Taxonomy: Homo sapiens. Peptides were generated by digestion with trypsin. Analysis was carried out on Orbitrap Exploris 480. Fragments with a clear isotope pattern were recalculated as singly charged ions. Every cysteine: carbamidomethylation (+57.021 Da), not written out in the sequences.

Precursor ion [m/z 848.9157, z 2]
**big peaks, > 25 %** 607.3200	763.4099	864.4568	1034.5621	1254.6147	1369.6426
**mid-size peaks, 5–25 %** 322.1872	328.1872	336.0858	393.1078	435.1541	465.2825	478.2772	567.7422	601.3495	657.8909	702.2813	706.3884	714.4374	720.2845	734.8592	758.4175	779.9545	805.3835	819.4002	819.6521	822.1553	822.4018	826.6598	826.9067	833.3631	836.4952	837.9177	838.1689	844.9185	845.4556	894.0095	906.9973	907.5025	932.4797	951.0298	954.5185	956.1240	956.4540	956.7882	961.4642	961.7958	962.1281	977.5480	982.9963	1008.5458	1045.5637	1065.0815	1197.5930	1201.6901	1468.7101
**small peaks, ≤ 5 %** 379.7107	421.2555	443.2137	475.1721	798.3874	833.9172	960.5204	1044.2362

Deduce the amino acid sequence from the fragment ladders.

The precursor m/z of 848.9157 at charge 2+ translates to a neutral mass of 1695.817 Da.

Stepping through the y ions from the C-terminus, beginning from water plus a proton (19.018):
y2 322.1872: +303.1694 = tentatively F + R, order unknown
y3 421.2555: +99.0683 = V
y4 478.2772: +57.0217 = G
y5 607.3200: +129.0428 = E
y6 706.3884: +99.0684 = V
y7 763.4099: +57.0215 = G
y8 864.4568: +101.0469 = T
y9 977.5480: +113.0912 = L/I
y10 1034.5621: +57.0141 = G
y11 1197.5930: +163.0309 = M(+31.99)
y12 1254.6147: +57.0217 = G
y13 1369.6426: +115.0279 = D
y14 1468.7101: +99.0675 = V
The gap from the last y ion to the whole peptide (MH+) is 228.11, which corresponds to tentatively D + L/I, or E + V, order unknown

b series from the N-terminal end, starting value H+ (1.007):
b ion 328.1872: +327.1799 = a gap of unknown composition
b ion 443.2137: +115.0265 = D
b ion 720.2845: +277.0708 = a gap of unknown composition
b ion 833.3631: +113.0786 = L/I

From these steps alone: [gap 228.11]VDGM(+31.99)GLTGVEGV[gap 303.1694]. Mass does not tell L from I, so L stands for either.

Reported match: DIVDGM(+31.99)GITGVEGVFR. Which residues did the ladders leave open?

Gap 228.11 -> DI (228.111)
Gap 303.1694 -> FR (303.170)
Total: 1695.814 Da calculated, 1695.817 Da from the precursor.

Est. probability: 90%
Peaks accounted for:
y2+: 322.1872
y3+: 421.2555
y4+: 478.2772
y5+: 607.3200
y6+: 706.3884
y7+: 763.4099
y8+: 864.4568
y9+: 977.5480
y10+: 1034.5621
y11+: 1197.5930
y12+: 1254.6147
y13+: 1369.6426
y14+: 1468.7101
y14++: 734.8592
b3+: 328.1872
b4+: 443.2137
b7+: 720.2845
b8+: 833.3631
y9-NH3+: 960.5204
b7-H2O+: 702.2813
DGM(+31.99) internal: 336.0858
DGM(+31.99)G internal: 393.1078
VDGM(+31.99) internal: 435.1541